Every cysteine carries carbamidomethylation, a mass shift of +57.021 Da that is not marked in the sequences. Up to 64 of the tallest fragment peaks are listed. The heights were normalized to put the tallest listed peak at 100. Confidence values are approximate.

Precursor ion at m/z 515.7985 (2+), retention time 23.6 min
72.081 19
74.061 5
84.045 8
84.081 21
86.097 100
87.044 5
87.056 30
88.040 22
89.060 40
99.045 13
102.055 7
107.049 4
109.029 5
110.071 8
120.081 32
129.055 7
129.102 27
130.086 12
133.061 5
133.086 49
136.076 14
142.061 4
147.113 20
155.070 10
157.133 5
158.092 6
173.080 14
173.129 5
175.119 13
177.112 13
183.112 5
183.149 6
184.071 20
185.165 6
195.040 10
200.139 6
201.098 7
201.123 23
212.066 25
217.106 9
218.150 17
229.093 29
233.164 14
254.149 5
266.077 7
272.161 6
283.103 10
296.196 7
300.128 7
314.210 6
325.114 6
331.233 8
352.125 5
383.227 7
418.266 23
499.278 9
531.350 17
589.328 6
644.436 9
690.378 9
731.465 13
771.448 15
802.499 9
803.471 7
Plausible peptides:
#1 NNASLISLAK | firm
Mods: none; Calculated mass: 1029.5819 Da; Precursor neutral mass: 1029.582 Da
Fragment assignments:
y1 +K	147.113
y2 +A	218.150
y3 +L	331.233
y4 +S	418.266
y5 +I	531.350
y6 +L	644.436
y7 +S	731.465
y8 +A	802.499
b2 +NN	229.093
b3 +A	300.128
y1-H2O	129.102
y1-NH3	130.086
y2-H2O	200.139
y2-NH3	201.123
y3-NH3	314.210
b2-NH3	212.066
b3-NH3	283.103
a1	87.056
a2	201.098
internal ASL-H2O	254.149
internal ASL	272.161
imm. K-NH3	84.081
imm. L/I	86.097

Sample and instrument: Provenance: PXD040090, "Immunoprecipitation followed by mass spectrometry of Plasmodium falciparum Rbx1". Sample source (organism): Plasmodium falciparum 3D7. Interaction partners of the Plasmodium falciparum RING-box protein Rbx1 were identified by Myc-Trap immunoprecipitation from parasites episomally expressing myc-tagged PfRbx1. Wild type D10 parasites processed the same way served as the control, with three experiments each. Experimental condition: genotype: episomal PfRbx1-myc expression; treatment: Myc-Trap immunoprecipitation; extract: anti-Myc immunoprecipitate eluate. Proteins were cut into peptides with trypsin. The instrument in this experiment was Q Exactive HF; ions were fragmented by HCD.